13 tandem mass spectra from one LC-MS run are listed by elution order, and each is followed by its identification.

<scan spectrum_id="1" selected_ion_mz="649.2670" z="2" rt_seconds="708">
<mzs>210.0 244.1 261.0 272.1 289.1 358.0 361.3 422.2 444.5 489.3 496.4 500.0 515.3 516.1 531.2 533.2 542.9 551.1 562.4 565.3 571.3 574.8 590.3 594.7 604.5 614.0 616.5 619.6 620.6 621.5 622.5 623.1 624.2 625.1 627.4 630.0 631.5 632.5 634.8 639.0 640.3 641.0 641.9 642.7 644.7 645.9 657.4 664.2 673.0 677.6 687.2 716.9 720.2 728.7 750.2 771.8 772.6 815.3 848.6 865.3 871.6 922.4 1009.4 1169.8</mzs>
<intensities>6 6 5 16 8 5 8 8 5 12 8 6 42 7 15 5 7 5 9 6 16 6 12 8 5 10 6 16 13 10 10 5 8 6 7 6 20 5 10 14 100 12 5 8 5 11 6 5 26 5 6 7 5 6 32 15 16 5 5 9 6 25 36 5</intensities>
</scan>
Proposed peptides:
  QC[Carbamidomethyl]SGDC[Carbamidomethyl]TGASVR (0.99)
Mods: carbamidomethylation on C2 and carbamidomethylation on C6 | Cleavages seen: 6 of 11 | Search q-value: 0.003 | Species: Caenorhabditis elegans
Peaks accounted for: y5 = 489.3, y6 = 590.3, y7 = 750.2, y8 = 865.3, y9 = 922.4, y10 = 1009.4, b2 = 289.1, b2-NH3 = 272.1, b3-H2O = 358.0, b5-NH3 = 531.2, parent-H2O^2+ = 640.3

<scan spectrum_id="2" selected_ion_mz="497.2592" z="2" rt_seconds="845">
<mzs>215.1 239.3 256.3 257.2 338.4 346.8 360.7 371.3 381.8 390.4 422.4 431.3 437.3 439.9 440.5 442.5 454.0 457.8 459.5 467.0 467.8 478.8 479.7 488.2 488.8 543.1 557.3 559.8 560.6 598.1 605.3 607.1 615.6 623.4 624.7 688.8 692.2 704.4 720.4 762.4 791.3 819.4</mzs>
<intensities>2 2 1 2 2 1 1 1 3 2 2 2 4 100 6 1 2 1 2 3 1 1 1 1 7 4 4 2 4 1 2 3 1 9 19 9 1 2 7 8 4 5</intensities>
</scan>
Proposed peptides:
  DVRGEYVR (0.99)
Mods: none | Cleavages seen: 5 of 7 | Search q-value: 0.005 | Species: Caenorhabditis elegans
Peaks accounted for: y3 = 437.3, y5 = 623.4, y7^2+ = 439.9, b5 = 557.3, b6 = 720.4, b7 = 819.4, y6-NH3 = 762.4, a7 = 791.3

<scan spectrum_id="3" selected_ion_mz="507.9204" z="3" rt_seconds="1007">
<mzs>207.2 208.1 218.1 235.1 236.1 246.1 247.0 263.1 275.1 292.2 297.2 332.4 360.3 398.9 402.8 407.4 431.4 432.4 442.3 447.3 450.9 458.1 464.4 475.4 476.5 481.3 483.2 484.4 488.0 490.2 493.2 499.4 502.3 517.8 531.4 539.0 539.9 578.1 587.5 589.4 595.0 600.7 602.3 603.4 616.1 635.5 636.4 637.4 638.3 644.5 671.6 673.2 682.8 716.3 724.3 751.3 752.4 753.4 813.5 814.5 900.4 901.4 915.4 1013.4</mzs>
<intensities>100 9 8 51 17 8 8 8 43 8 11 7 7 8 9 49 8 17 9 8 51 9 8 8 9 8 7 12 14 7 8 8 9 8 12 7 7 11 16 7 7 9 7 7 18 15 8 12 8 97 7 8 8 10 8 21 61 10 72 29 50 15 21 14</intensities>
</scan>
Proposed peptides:
  AYGGC[Carbamidomethyl]LSPNAVKER (0.99)
Mods: carbamidomethylation on C5 | Cleavages seen: 10 of 13 | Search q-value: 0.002 | Species: Caenorhabditis elegans
Peaks accounted for: y3 = 432.4, y4 = 531.4, y5 = 602.3, y6 = 716.3, y7 = 813.5, y7^2+ = 407.4, y8 = 900.4, y8^2+ = 450.9, y9 = 1013.4, y10^2+ = 587.5, y11^2+ = 616.1, y12^2+ = 644.5, b2 = 235.1, b3 = 292.2, a2 = 207.2, parent-H2O^3+ = 502.3, y7 isotope = 814.5, y8 isotope = 901.4

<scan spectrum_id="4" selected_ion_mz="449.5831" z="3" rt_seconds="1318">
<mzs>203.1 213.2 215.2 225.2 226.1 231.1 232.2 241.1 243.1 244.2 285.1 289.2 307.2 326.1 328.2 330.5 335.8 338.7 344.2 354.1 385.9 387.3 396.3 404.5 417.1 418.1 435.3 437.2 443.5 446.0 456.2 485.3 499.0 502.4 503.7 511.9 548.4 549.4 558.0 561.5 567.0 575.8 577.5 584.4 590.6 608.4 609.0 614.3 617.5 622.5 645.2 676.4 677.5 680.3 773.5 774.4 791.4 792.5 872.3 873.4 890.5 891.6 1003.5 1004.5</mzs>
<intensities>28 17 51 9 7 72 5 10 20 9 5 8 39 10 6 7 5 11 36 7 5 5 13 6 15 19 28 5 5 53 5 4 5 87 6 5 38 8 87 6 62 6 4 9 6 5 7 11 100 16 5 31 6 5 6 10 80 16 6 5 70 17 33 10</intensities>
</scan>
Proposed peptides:
  LTELVDKLQC[Carbamidomethyl]K (0.99)
Mods: carbamidomethylation on C10 | Cleavages seen: 9 of 10 | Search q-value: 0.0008 | Species: Caenorhabditis elegans
Peaks accounted for: y2 = 307.2, y3 = 435.3, y4 = 548.4, y5 = 676.4, y5^2+ = 338.7, y6 = 791.4, y6^2+ = 396.3, y7 = 890.5, y7^2+ = 446.0, y8 = 1003.5, y8^2+ = 502.4, y9^2+ = 567.0, y10^2+ = 617.5, b2 = 215.2, b3 = 344.2, y2-H2O = 289.2, y3-H2O = 417.1, y6-NH3 = 774.4, y10-H2O^2+ = 608.4, b3-H2O = 326.1, b9-H2O^2+ = 511.9, y4 isotope = 549.4, y5 isotope = 677.5, y6 isotope = 792.5, y7 isotope = 891.6, y8 isotope = 1004.5

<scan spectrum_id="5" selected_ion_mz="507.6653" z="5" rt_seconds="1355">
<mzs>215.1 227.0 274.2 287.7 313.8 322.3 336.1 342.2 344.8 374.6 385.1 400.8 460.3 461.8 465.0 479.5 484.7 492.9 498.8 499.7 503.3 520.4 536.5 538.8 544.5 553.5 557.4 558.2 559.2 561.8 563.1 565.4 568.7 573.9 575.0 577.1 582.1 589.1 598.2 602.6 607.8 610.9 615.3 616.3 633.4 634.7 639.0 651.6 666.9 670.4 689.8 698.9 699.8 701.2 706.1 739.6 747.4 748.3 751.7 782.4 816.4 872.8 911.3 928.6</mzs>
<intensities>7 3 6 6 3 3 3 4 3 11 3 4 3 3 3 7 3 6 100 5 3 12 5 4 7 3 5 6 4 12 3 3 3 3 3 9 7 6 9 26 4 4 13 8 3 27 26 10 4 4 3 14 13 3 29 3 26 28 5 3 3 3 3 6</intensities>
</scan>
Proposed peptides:
  VKSENLQEIPEDIANRTHGEVR (0.99)
Mods: none | Cleavages seen: 8 of 21 | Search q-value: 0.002 | Species: Caenorhabditis elegans
Peaks accounted for: y2 = 274.2, y4 = 460.3, y9^2+ = 520.4, y10^2+ = 577.1, y12^2+ = 698.9, y13^2+ = 747.4, y13^3+ = 498.8, b5 = 558.2, b8 = 928.6, b13^2+ = 748.3, y11^2+ or b11^2+ = 634.7

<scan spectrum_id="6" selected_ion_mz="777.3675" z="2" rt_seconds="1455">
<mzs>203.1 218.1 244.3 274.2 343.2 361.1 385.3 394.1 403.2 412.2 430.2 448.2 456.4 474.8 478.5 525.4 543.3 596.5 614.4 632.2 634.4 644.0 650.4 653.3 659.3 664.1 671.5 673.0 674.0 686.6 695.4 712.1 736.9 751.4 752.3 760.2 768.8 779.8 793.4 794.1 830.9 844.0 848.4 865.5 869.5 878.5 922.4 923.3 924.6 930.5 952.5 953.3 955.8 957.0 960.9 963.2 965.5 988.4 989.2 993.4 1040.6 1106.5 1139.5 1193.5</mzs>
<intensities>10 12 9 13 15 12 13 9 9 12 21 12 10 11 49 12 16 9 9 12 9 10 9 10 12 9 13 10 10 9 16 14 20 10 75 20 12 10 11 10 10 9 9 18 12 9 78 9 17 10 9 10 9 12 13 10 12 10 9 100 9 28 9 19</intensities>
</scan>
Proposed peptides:
  SADSSIAGLGGC[Carbamidomethyl]PYAK (0.99)
Mods: carbamidomethylation on C12 | Cleavages seen: 10 of 15 | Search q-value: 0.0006 | Species: Caenorhabditis elegans
Peaks accounted for: y2 = 218.1, y4 = 478.5, y6 = 695.4, y7 = 752.3, y8 = 865.5, y9 = 922.4, y10 = 993.4, y11 = 1106.5, y12 = 1193.5, b3 = 274.2, b4 = 361.1, b5 = 448.2, b7 = 632.2, y8-NH3 = 848.4, b4-H2O = 343.2, b5-H2O = 430.2, b6-H2O = 543.3, b7-H2O = 614.4, y9 isotope = 923.3

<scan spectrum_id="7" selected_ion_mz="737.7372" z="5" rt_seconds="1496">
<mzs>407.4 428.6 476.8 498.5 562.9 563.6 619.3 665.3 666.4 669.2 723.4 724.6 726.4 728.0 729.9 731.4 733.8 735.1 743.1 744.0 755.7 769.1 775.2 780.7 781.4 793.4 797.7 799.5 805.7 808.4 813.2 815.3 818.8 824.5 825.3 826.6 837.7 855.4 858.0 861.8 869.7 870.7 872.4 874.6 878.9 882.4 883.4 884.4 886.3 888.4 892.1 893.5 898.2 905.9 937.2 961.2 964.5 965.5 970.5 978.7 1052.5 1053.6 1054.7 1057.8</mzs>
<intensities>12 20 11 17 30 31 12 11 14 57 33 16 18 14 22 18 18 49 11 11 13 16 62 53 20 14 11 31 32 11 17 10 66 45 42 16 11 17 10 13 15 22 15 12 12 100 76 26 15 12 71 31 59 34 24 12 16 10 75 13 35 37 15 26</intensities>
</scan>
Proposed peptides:
  QRPREEQAEPDGTDEAEKASNMYGIGC[Carbamidomethyl]EEFLK (0.90)
Mods: carbamidomethylation on C27 | Cleavages seen: 7 of 31 | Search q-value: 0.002 | Species: Caenorhabditis elegans
Peaks accounted for: y3 = 407.4, y5 = 665.3, y7 = 882.4, y9 = 1052.5, b9^2+ = 562.9, b14^2+ = 805.7, b21^3+ = 780.7

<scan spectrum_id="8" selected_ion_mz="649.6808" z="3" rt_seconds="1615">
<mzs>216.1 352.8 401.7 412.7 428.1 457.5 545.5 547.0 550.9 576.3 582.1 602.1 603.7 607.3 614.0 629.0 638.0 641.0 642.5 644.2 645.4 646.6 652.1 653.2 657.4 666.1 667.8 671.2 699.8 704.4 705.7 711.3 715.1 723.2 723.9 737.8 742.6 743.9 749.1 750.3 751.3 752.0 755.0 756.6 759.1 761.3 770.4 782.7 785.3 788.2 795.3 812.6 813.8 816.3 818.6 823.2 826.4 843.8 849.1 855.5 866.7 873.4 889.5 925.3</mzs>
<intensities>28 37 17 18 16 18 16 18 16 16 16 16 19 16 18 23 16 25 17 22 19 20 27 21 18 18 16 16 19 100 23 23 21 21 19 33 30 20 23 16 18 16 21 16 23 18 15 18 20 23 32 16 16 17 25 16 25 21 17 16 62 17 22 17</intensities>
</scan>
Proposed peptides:
  NTGTSLAGKDIANPTAFIR (0.90)
Mods: none | Cleavages seen: 7 of 18 | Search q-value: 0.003 | Species: Caenorhabditis elegans
Peaks accounted for: y5 = 607.3, y6 = 704.4, y6^2+ = 352.8, y7 = 818.6, y8 = 889.5, y12^2+ = 652.1, y14^2+ = 743.9, y17^2+ = 866.7, b2 = 216.1, b14^2+ = 671.2

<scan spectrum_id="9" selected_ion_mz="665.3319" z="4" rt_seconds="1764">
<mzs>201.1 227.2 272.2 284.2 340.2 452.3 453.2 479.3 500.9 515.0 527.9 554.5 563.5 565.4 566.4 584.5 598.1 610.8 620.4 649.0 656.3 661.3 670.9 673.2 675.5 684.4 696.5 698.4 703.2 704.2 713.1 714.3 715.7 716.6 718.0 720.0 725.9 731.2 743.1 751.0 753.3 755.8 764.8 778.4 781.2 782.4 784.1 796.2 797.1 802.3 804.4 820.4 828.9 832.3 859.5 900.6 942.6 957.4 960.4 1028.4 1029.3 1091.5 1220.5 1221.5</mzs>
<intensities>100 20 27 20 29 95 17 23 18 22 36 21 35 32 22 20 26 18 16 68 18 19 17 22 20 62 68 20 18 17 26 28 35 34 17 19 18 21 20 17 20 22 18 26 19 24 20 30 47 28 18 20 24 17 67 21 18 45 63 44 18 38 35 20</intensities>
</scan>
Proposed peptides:
  TVAPDARQYPEPIEMTYMLPAHK (0.99)
Mods: none | Cleavages seen: 13 of 22 | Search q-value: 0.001 | Species: Caenorhabditis elegans
Peaks accounted for: y2 = 284.2, y4 = 452.3, y5 = 565.4, y6 = 696.5, y7 = 859.5, y8 = 960.4, y9 = 1091.5, y10 = 1220.5, y10^2+ = 610.8, y12^2+ = 715.7, y14^2+ = 828.9, y18^3+ = 725.9, b2 = 201.1, b3 = 272.2, b13^2+ = 720.0, b16^2+ = 900.6, y4 isotope = 453.2, y10 isotope = 1221.5

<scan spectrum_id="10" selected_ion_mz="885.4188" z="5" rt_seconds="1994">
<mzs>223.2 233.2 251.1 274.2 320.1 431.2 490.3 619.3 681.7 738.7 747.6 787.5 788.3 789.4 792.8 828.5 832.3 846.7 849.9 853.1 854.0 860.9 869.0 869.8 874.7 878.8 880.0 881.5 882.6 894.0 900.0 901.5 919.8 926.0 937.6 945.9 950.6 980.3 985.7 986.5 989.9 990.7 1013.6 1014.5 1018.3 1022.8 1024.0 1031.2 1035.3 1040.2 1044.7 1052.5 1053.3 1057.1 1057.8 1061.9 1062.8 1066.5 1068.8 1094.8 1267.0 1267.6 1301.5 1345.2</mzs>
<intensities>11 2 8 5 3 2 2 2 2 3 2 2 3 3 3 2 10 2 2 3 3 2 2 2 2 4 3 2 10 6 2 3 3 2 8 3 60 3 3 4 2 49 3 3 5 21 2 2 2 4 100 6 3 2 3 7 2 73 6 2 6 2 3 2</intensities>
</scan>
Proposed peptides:
  YSSEC[Carbamidomethyl]PEC[Carbamidomethyl]EKDTELIRPQTVYTYVLENEELKESEVR (0.90)
Mods: carbamidomethylation on C5 and carbamidomethylation on C8 | Cleavages seen: 7 of 35 | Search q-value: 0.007 | Species: Caenorhabditis elegans
Peaks accounted for: y2 = 274.2, y4 = 490.3, y5 = 619.3, y6 = 747.6, y13^2+ = 787.5, b2 = 251.1, b7 = 853.1, b3-H2O = 320.1, b16-H2O^2+ = 990.7, a2 = 223.2

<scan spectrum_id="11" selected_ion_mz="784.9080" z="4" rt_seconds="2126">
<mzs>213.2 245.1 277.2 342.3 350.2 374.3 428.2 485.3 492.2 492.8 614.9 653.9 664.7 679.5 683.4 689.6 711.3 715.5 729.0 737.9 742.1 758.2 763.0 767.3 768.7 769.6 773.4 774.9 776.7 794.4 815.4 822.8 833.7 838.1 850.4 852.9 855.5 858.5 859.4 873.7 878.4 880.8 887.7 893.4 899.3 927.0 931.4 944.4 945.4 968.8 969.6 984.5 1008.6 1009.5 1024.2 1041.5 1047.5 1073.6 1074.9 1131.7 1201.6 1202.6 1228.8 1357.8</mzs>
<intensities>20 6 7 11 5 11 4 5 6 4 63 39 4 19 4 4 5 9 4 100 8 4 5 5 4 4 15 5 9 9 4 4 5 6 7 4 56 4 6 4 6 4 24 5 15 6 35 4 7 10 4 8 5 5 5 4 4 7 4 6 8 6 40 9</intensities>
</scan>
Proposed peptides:
  SFNRYFEEQYGELPAPSLPLRSPPLTK (0.99)
Mods: none | Cleavages seen: 9 of 26 | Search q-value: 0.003 | Species: Caenorhabditis elegans
Peaks accounted for: y12^2+ = 653.9, y14^2+ = 737.9, y15^2+ = 794.4, y16^2+ = 858.5, y18^2+ = 968.8, b6 = 815.4, b7 = 944.4, b8 = 1073.6, b9 = 1201.6, b11^2+ = 711.3, b14^2+ = 880.8, b9 isotope = 1202.6

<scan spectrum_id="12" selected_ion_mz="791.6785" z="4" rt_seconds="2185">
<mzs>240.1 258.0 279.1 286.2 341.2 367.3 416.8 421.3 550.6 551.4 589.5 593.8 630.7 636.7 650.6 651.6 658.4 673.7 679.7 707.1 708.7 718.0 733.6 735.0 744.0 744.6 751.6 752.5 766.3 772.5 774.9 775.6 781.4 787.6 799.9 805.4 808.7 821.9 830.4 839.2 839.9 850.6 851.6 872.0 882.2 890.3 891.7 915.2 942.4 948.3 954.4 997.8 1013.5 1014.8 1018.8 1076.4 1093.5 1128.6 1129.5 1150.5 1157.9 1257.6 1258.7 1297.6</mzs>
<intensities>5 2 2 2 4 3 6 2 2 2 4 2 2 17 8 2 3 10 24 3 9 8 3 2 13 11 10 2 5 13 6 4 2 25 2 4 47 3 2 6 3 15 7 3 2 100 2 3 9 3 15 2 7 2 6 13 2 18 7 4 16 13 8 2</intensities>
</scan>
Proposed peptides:
  [Acetyl]-AARPLVTVYDEKYEATQSQIRLPAVFR (0.99)
Mods: acetylation on the N-terminus | Cleavages seen: 12 of 26 | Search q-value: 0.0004 | Species: Caenorhabditis elegans
Peaks accounted for: y5 = 589.5, y12^2+ = 708.7, y13^2+ = 744.0, y14^2+ = 808.7, y15^2+ = 890.3, y16^2+ = 954.4, y16^3+ = 636.7, y17^2+ = 1018.8, y17^3+ = 679.7, y18^2+ = 1076.4, y19^2+ = 1157.9, y19^3+ = 772.5, b3 = 341.2, b6 = 650.6, b7 = 751.6, b8 = 850.6, b9 = 1013.5, b10 = 1128.6, b13^2+ = 774.9, y17-H2O^3+ or y17-NH3^3+ = 673.7, b11 or y21^2+ = 1257.6, parent-H2O^4+ = 787.6, b6 isotope = 651.6, b7 isotope = 752.5, b8 isotope = 851.6, b10 isotope = 1129.5

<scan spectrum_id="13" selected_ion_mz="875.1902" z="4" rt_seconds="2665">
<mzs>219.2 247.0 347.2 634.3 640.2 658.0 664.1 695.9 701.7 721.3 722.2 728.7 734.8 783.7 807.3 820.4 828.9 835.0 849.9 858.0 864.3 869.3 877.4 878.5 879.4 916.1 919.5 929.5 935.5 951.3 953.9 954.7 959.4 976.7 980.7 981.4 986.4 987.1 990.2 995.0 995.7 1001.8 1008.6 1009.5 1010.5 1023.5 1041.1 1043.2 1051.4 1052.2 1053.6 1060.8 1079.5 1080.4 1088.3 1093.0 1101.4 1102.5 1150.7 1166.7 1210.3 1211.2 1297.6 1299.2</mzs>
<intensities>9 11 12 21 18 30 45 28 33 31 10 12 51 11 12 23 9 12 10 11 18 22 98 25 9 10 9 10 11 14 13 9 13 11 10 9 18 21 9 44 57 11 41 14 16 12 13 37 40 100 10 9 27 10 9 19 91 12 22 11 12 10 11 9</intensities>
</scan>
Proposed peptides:
  QGGLVQLPDRPHEQTNFAIVFAAMGVNMETAR (0.90)
Mods: none | Cleavages seen: 12 of 31 | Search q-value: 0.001 | Species: Caenorhabditis elegans
Peaks accounted for: y3 = 347.2, y6 = 721.3, y7 = 820.4, y8 = 877.4, y9 = 1008.6, y10 = 1079.5, y11 = 1150.7, y12 = 1297.6, b15^2+ = 828.9, b17^2+ = 959.4, b18^2+ = 995.0, b18^3+ = 664.1, b19^3+ = 701.7, b20^2+ = 1101.4, b20^3+ = 734.8, b21^3+ = 783.7, b22^2+ = 1210.3, y16^2+ or y23^3+ = 864.3, b19^2+ or b29^3+ = 1051.4, y6 isotope = 722.2, y8 isotope = 878.5, y9 isotope = 1009.5, y10 isotope = 1080.4

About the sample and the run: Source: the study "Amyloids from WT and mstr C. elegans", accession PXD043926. This one is from Caenorhabditis elegans. The study profiles the amyloid proteome of Caenorhabditis elegans, comparing wild-type (N2) worms with an mstr strain. Amyloids were enriched from young adult worms and analysed by bottom-up proteomics. The sample: strain: N2; genotype: wild type; material: whole worms; time: young adult; extract: amyloid enrichment (water-recovered, NaCl-precipitated insoluble fraction). Proteins were subjected to digestion with trypsin. Instrument and fragmentation method: Orbitrap Fusion Lumos, HCD. Fragments were measured at unit resolution, so match them within 0.5 m/z.